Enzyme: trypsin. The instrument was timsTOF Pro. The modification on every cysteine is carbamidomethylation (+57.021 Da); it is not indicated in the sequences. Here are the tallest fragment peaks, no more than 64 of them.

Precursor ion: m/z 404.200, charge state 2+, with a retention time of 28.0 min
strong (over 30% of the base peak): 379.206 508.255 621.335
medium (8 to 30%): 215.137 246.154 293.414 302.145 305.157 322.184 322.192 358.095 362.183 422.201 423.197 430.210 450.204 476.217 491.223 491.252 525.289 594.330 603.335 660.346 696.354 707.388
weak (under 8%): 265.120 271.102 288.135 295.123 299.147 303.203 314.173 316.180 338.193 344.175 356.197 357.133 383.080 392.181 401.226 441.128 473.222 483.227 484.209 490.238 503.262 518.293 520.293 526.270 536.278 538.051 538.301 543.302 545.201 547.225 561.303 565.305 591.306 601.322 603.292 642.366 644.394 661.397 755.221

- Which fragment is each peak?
  y(2) +FR 322.184, y(3) +G 379.206, y(4) +E 508.255, y(5) +L 621.335, y(2)-NH3 305.157, y(3)-NH3 362.183, y(4)-H2O 490.238, y(4)-NH3 491.223, y(5)-H2O 603.335, int. ALE 314.173

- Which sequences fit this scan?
  DALEGFR [very likely]

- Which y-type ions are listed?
  y2, y3, y4 and y5.